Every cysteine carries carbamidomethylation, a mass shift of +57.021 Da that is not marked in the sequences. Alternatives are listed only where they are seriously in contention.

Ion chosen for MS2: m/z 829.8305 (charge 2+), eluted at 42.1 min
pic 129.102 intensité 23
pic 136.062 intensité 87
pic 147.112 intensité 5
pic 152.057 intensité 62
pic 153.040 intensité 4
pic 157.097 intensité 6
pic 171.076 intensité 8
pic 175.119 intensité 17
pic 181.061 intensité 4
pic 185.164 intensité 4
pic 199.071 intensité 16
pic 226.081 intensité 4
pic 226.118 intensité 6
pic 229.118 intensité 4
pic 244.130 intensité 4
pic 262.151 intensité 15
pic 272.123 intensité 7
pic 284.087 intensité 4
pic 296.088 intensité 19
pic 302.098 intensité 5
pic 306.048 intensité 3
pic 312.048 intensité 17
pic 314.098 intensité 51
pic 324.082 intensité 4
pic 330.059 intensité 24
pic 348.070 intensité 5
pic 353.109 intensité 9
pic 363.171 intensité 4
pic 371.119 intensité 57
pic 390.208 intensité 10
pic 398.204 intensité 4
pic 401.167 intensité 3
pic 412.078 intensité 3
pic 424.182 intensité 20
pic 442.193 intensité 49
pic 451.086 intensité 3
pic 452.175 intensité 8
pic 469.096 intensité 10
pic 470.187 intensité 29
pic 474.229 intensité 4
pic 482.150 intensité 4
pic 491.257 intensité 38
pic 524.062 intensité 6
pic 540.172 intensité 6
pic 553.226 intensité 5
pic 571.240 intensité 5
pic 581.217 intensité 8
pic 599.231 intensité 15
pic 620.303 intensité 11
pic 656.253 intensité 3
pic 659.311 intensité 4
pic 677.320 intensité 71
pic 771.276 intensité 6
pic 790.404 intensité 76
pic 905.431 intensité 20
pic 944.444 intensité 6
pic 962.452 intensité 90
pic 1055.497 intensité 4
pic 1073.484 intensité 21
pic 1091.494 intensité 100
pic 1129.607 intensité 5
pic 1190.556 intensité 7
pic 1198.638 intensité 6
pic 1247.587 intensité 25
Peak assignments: internal GV-CO 129.102, internal GV 157.097, y1 175.119, b2-H3PO4 199.071, internal VE 229.118, y2 262.151, internal DGV 272.123, internal EDG-H2O 284.087, internal EDG 302.098, b3-H3PO4 314.098, b4-H3PO4 371.119, y3 390.208, internal EDGV 401.167, b3 412.078, b4-H2O 451.086, b4 469.096, b5-H3PO4 470.187, y4-NH3 474.229, y4 491.257, b6-H3PO4 599.231, y5 620.303, b7-H3PO4 656.253, y6-H2O 659.311, y6 677.320, b8-H3PO4 771.276, y7 790.404, y8 905.431, y9-H2O 944.444, y9 962.452, y10-H2O 1073.484, y10 1091.494, y11 1190.556, y12 1247.587
Interpretation: S[+79.9663]EDGVEGDLGETQSR, 99%
Explained intensity: 65%
Cleavages seen: 12 of 14
Organism: Mus musculus
Order taken from the database: S1-D3

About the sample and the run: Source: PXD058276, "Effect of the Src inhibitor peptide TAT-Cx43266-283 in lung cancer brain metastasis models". Species sampled: Mus musculus. Digest: trypsin. Data acquired on Q Exactive.